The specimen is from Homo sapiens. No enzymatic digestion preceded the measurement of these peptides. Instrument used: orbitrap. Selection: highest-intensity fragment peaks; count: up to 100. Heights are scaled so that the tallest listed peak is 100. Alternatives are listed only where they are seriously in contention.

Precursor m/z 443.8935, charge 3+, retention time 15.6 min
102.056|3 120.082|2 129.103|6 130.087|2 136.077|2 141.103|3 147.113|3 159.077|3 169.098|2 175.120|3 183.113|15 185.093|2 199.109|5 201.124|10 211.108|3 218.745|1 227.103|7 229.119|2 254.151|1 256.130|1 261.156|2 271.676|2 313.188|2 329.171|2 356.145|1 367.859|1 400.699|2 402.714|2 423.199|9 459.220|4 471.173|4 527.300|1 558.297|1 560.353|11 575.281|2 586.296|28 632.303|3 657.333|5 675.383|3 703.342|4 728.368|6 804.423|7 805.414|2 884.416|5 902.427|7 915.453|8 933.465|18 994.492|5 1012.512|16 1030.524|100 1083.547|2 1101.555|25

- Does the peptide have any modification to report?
  Negative.

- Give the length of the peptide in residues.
  It has 11 residues.

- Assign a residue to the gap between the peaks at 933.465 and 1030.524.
  It works out to 97.059, which fits proline (P) (residue mass 97.053).

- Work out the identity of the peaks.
  147.113 y1, 560.353 y4, 675.383 y5, 804.423 y6, 402.714 y6++, 933.465 y7, 1030.524 y8, 1101.555 y9, 367.859 y9+++, 229.119 b2, 129.103 y1-H2O, 130.087 y1-NH3, 271.676 y4-H2O++, 915.453 y7-H2O, 1012.512 y8-H2O, 1083.547 y9-H2O, 211.108 b2-H2O, 102.056 a1, 201.124 a2, 141.103 int AP-CO, 169.098 int AP, 199.109 int PE-CO, 227.103 int PE, 356.145 int PEE, 471.173 int PEED

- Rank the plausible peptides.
  EVAPEEDERKK
Assignment confidence: firm, 99%